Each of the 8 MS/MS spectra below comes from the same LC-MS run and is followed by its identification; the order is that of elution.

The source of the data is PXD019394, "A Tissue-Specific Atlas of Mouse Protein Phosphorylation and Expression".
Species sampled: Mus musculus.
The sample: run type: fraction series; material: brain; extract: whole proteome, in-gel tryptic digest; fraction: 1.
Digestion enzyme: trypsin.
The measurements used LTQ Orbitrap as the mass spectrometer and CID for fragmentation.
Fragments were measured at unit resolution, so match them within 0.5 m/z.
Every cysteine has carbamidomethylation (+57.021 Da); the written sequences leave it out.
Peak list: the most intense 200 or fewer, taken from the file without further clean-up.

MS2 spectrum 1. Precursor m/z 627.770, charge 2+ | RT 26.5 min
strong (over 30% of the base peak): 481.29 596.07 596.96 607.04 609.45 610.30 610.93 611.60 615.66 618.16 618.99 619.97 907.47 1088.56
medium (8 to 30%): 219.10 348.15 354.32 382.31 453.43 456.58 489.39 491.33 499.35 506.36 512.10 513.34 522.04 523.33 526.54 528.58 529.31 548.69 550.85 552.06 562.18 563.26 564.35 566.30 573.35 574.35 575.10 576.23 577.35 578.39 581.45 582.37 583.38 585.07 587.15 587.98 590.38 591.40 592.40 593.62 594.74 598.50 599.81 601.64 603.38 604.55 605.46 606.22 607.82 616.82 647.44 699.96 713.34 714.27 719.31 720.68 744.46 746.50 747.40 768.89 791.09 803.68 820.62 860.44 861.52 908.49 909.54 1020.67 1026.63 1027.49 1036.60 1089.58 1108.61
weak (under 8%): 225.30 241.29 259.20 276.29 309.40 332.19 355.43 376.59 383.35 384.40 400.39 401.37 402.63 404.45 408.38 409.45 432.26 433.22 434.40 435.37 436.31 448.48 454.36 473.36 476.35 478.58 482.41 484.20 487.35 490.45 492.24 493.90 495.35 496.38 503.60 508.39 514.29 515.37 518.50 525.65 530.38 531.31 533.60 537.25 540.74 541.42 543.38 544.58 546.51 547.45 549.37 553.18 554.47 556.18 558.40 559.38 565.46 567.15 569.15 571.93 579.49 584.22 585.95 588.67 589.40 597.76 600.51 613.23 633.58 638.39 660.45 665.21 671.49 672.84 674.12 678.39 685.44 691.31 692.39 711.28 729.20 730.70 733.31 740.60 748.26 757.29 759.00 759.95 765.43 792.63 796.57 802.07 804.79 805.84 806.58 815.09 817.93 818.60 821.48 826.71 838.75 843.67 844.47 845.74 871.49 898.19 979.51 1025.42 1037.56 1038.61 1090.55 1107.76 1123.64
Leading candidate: M[Oxidation]AESTEWQEK
Confidence in the match: 90%
Modified residues: oxidation on M1; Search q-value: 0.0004
Assignments:
- 276.29: y2 +EK
- 590.38: y4 +WQ
- 719.31: y5 +E
- 820.62: y6 +T
- 907.47: y7 +S
- 1036.60: y8 +E
- 219.10: b2 +M[Oxidation]A
- 348.15: b3 +E
- 665.21: b6 +STE
- 979.51: b8 +WQ
- 1108.61: b9 +E
- 573.35: y4-NH3
- 821.48: y6 M+1
- 908.49: y7 M+1
- 1037.56: y8 M+1

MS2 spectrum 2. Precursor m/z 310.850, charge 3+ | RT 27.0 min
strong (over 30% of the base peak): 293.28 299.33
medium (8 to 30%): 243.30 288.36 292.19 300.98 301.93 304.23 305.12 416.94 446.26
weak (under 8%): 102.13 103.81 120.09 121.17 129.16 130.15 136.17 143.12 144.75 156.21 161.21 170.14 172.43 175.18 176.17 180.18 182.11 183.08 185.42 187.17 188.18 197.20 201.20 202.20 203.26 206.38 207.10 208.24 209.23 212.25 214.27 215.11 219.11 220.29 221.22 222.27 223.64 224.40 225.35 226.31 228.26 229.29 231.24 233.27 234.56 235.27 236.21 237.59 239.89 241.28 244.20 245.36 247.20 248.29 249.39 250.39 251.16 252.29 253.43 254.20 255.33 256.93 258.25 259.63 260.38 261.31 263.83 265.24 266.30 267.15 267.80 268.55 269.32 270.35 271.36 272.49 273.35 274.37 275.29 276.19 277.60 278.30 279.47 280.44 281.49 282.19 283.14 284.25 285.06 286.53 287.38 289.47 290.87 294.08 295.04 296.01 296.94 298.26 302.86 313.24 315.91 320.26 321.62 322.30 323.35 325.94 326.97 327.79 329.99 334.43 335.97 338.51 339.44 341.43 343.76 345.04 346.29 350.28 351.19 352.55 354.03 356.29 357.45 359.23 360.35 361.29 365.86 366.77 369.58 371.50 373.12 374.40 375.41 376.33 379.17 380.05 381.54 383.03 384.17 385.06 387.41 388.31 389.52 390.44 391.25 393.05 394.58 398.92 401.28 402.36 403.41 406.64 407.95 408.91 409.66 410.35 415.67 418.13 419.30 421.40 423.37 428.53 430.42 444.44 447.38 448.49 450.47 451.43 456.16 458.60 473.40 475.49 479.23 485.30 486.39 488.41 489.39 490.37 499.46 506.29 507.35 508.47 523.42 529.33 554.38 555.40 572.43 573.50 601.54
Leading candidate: KNLESALR
Confidence in the match: 98%
Modified residues: none; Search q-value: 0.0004
Assignments:
- 288.36: y2 +LR
- 359.23: y3 +A
- 446.26: y4 +S
- 485.30: b4
- 322.30: b6(2+) +SA
- 243.30: b2 or b4(2+)
- 360.35: y3 M+1
- 447.38: y4 M+1

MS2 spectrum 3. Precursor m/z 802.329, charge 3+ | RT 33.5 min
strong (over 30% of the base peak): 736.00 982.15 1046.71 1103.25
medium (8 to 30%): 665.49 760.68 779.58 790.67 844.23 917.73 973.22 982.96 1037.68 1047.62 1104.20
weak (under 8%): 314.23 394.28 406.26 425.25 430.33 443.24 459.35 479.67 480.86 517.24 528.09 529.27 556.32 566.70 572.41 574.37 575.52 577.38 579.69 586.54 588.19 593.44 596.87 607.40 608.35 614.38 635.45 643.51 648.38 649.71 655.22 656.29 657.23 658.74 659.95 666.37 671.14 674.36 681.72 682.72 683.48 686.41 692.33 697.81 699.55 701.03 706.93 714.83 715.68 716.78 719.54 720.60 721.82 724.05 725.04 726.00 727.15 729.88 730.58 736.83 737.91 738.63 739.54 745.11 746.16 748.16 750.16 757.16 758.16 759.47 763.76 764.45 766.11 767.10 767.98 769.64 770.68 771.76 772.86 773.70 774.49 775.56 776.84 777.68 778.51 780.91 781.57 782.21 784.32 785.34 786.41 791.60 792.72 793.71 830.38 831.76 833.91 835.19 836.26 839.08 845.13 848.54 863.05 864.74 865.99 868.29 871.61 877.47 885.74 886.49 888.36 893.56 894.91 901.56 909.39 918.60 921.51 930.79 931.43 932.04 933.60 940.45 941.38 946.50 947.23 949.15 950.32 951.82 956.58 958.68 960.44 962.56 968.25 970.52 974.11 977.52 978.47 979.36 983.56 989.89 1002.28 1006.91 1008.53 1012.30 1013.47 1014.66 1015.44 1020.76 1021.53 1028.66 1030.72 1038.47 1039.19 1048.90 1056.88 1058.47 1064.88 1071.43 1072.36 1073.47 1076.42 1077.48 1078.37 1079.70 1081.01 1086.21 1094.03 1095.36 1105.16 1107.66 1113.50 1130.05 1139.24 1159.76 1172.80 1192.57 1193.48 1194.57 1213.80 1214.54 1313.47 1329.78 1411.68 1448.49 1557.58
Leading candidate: AELEEM[Oxidation]EEVHPSDEEEEETK
Confidence in the match: 99%
Modified residues: oxidation on M6; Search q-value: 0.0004
Assignments:
- 1095.36: y9
- 1192.57: y10 +P
- 596.87: y10(2+)
- 665.49: y11(2+) +H
- 714.83: y12(2+) +V
- 779.58: y13(2+) +E
- 844.23: y14(2+) +E
- 917.73: y15(2+) +M[Oxidation]
- 982.15: y16(2+) +E
- 1046.71: y17(2+) +E
- 1103.25: y18(2+) +L
- 736.00: y18(3+)
- 443.24: b4
- 977.52: b8
- 1076.42: b9 +V
- 950.32: b16(2+)
- 1079.70: b18(2+) +EE
- 1037.68: y17-H2O(2+)
- 973.22: y16-H2O(2+) or y16-NH3(2+)
- 1193.48: y10 M+1

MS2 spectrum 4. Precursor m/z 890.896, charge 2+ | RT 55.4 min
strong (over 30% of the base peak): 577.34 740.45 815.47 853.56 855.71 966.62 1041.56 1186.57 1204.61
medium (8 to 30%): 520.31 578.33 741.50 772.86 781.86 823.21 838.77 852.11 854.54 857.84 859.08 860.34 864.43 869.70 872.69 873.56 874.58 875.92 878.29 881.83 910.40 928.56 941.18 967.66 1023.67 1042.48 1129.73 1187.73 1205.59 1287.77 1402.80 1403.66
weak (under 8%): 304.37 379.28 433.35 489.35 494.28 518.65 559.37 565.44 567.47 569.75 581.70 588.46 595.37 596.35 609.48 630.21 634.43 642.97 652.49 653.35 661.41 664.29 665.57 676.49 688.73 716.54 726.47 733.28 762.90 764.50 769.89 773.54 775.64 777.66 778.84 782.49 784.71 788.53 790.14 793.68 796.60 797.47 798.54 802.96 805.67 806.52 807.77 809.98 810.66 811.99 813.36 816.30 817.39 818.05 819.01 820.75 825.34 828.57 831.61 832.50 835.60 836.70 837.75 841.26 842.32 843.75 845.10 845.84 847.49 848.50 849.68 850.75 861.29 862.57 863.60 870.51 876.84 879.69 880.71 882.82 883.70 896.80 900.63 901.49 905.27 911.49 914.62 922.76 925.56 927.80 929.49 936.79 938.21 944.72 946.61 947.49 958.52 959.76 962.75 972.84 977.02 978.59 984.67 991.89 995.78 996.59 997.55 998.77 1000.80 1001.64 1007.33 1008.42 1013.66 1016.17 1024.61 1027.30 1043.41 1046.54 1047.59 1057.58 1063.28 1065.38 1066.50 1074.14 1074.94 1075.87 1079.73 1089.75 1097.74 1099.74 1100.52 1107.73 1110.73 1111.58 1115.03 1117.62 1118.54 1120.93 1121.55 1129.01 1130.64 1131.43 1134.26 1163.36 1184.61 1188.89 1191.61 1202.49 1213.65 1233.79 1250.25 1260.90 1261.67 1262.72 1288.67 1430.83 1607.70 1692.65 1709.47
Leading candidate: FACDTGYILYGSEER
Confidence in the match: 99%
Modified residues: only the fixed ones; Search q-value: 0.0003
Assignments:
- 304.37: y2 +ER
- 433.35: y3 +E
- 520.31: y4 +S
- 577.34: y5 +G
- 740.45: y6 +Y
- 853.56: y7 +L
- 966.62: y8 +I
- 1129.73: y9 +Y
- 1186.57: y10 +G
- 1287.77: y11 +T
- 1402.80: y12 +D
- 781.86: y13(2+) +C
- 379.28: b3 +FAC
- 494.28: b4 +D
- 595.37: b5 +T
- 815.47: b7 +GY
- 928.56: b8 +I
- 1041.56: b9 +L
- 1204.61: b10 +Y
- 1261.67: b11 +G
- 559.37: y5-H2O
- 634.43: b6-H2O
- 910.40: b8-H2O
- 1023.67: b9-H2O
- 881.83: prec-H2O(2+)
- 578.33: y5 M+1
- 741.50: y6 M+1
- 816.30: b7 M+1
- 854.54: y7 M+1
- 911.49: b8-H2O M+1
- 929.49: b8 M+1
- 967.66: y8 M+1
- 1024.61: b9-H2O M+1
- 1042.48: b9 M+1
- 1130.64: y9 M+1
- 1187.73: y10 M+1
- 1205.59: b10 M+1
- 1288.67: y11 M+1
- 1403.66: y12 M+1

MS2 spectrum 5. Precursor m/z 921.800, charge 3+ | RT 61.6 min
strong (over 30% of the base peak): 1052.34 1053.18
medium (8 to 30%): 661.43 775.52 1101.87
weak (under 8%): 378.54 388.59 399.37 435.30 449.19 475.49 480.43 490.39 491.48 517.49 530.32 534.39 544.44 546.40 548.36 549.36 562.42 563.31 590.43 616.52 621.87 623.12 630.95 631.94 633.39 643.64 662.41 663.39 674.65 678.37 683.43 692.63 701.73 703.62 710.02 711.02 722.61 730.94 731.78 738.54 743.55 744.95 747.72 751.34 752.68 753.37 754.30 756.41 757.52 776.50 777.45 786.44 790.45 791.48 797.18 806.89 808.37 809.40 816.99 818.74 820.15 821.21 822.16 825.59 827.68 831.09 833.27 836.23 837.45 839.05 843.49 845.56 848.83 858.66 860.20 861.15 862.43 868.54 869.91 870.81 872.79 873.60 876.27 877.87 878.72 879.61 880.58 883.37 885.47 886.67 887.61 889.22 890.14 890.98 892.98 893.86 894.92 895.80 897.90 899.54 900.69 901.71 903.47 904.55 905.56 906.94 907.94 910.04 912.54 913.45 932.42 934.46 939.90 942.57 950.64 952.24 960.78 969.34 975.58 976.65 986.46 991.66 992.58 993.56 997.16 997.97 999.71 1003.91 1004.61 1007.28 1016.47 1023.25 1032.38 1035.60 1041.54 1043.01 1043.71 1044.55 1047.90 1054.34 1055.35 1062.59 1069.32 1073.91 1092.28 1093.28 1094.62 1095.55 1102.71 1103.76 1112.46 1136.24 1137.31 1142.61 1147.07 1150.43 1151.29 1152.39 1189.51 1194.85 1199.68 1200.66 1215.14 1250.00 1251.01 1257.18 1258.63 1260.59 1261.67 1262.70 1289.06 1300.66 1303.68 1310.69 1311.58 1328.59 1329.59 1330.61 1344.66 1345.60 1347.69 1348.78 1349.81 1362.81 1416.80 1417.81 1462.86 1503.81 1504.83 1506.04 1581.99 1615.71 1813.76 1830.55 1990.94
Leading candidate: LADYVVPGCQTVLSPTASEPDTTLTK
Confidence in the match: 99%
Modified residues: only the fixed ones; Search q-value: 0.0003
Assignments:
- 775.52: y7
- 904.55: y8 +E
- 991.66: y9 +S
- 1260.59: y12 +PTA
- 630.95: y12(2+)
- 1347.69: y13 +S
- 674.65: y13(2+)
- 1052.34: y20(2+)
- 1101.87: y21(2+) +V
- 562.42: b5
- 661.43: b6 +V
- 1416.80: b13
- 563.31: b5 M+1
- 662.41: b6 M+1
- 776.50: y7 M+1
- 905.56: y8 M+1
- 992.58: y9 M+1
- 1261.67: y12 M+1
- 1348.78: y13 M+1
- 1417.81: b13 M+1

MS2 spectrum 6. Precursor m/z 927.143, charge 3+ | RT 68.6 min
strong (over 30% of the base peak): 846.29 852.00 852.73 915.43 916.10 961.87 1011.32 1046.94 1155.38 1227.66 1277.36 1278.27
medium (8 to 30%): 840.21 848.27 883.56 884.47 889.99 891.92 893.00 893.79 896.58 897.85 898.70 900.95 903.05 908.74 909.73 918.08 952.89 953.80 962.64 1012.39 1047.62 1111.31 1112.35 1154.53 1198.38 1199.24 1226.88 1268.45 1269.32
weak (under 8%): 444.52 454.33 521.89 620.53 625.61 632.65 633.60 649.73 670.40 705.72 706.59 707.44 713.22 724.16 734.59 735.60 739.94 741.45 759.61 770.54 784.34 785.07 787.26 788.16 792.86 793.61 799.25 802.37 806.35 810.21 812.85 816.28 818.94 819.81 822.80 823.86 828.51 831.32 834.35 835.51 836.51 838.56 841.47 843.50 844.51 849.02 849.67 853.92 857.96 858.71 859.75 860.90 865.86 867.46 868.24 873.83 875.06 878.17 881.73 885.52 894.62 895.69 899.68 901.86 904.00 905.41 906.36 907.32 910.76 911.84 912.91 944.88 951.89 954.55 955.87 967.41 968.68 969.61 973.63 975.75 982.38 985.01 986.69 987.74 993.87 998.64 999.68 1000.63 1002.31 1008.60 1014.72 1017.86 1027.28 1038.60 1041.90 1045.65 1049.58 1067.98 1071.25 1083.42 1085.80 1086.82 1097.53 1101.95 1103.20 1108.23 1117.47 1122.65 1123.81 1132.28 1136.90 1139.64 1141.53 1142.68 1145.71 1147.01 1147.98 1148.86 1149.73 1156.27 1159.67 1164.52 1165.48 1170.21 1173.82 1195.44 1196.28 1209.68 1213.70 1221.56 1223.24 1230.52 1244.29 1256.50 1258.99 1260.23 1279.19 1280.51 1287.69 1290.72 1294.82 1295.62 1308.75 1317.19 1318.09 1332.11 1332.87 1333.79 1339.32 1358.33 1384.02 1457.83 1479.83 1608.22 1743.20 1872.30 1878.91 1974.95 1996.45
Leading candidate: LLTGSSEAVQVQVDNLQNLHDELEK
Confidence in the match: 99%
Modified residues: none; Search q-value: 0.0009
Assignments:
- 883.56: y7
- 848.27: y14(2+)
- 897.85: y15(2+) +V
- 961.87: y16(2+) +Q
- 1011.32: y17(2+) +V
- 1046.94: y18(2+) +A
- 1111.31: y19(2+) +E
- 1154.53: y20(2+) +S
- 1198.38: y21(2+) +S
- 1226.88: y22(2+) +G
- 1277.36: y23(2+) +T
- 852.00: y23(3+)
- 1213.70: b12
- 891.92: b17(2+)
- 952.89: y16-H2O(2+) or y16-NH3(2+)
- 1268.45: y23-H2O(2+) or y23-NH3(2+)
- 884.47: y7 M+1

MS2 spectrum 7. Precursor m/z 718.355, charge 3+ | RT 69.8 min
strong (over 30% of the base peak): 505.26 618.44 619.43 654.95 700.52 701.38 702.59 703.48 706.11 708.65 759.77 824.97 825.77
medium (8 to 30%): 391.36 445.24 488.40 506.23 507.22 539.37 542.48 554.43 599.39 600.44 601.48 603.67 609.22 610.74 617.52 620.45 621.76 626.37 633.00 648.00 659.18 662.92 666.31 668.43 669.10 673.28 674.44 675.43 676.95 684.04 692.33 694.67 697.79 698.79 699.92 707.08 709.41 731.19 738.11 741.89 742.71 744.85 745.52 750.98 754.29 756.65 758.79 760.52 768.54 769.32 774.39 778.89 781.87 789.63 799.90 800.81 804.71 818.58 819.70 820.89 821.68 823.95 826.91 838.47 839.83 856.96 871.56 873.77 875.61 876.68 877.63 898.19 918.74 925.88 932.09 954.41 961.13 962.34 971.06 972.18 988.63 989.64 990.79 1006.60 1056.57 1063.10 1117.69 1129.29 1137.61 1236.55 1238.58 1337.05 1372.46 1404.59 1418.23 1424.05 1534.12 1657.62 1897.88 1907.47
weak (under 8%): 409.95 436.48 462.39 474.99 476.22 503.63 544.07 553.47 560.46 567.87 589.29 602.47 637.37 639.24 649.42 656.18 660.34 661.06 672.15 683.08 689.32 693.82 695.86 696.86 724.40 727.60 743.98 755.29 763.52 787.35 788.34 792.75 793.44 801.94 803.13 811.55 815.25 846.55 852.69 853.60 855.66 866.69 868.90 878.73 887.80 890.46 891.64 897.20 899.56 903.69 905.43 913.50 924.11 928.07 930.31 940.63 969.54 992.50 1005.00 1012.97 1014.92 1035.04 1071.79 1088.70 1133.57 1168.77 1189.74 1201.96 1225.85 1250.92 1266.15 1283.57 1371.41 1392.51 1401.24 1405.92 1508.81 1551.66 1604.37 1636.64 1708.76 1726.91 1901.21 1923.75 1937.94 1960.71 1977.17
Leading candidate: TECLIQQYEAVSLLNSER
Confidence in the match: 99%
Modified residues: only the fixed ones; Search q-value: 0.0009
Assignments:
- 505.26: y4
- 618.44: y5 +L
- 818.58: y7 +SL
- 988.63: y9 +AV
- 1117.69: y10 +E
- 769.32: y13(2+) +QQY
- 825.77: y14(2+) +I
- 962.34: y16(2+) +CL
- 617.52: b5
- 745.52: b6 +Q
- 1236.55: b10
- 668.43: b11(2+) +V
- 768.54: b13(2+) +SL
- 824.97: b14(2+) +L
- 925.88: b16(2+) +NS
- 899.56: y8-H2O
- 599.39: b5-H2O
- 759.77: b13-H2O(2+)
- 391.36: y3 or b3
- 819.70: y7 M+1
- 989.64: y9 M+1

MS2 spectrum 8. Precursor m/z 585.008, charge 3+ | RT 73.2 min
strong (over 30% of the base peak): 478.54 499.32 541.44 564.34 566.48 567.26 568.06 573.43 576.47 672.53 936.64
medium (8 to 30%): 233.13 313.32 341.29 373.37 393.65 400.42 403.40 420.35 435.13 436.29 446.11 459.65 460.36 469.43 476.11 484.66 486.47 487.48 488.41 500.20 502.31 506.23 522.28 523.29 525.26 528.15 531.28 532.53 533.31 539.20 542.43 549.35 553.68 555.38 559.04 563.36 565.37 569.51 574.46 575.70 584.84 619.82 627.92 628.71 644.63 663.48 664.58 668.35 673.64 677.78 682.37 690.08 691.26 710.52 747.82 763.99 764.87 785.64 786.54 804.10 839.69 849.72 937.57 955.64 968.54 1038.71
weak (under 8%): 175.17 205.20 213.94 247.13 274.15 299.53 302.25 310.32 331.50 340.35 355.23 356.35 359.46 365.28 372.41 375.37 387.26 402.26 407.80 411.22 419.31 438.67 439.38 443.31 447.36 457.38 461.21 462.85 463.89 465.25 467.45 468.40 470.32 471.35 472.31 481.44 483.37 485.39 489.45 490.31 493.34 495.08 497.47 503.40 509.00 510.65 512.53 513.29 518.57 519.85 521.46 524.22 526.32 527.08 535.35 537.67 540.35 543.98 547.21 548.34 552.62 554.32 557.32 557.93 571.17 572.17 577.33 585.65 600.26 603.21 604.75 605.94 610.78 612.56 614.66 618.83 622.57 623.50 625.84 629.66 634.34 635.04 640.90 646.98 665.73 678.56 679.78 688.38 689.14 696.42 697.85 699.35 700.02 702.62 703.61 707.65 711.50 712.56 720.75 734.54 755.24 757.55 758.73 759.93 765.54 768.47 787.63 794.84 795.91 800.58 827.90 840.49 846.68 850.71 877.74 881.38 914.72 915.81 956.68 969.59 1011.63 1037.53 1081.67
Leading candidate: KAAEVPNEELVSLLLK
Confidence in the match: 99%
Modified residues: none; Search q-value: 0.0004
Assignments:
- 373.37: y3 +LLK
- 486.47: y4 +L
- 573.43: y5 +S
- 672.53: y6 +V
- 785.64: y7 +L
- 914.72: y8 +E
- 522.28: y9(2+) +E
- 627.92: y11(2+) +PN
- 677.78: y12(2+) +V
- 400.42: b4
- 499.32: b5 +V
- 710.52: b7 +PN
- 420.35: b8(2+) +E
- 968.54: b9 +E
- 1081.67: b10 +L
- 541.44: b10(2+)
- 555.38: y5-H2O
- 804.10: b15(2+) or y15-H2O(2+)
- 574.46: y5 M+1
- 673.64: y6 M+1
- 711.50: b7 M+1
- 786.54: y7 M+1